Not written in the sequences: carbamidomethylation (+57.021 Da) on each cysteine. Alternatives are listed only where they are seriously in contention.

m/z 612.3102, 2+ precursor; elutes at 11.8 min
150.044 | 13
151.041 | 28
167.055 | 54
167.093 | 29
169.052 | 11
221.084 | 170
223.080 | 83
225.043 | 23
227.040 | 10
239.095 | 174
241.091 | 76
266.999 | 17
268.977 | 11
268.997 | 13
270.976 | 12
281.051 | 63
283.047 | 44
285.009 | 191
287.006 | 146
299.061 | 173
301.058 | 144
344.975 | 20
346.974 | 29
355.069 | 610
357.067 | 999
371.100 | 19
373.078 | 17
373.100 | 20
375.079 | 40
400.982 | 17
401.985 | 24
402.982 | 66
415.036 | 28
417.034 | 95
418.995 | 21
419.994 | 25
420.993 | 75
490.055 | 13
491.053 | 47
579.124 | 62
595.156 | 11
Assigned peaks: no assignments
Peptide candidates:
- HATEKHSATGGK (60%)
Precursor neutral mass: 1222.606 Da

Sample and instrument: The peptides come from proteins digested with trypsin. Fragmentation type: HCD.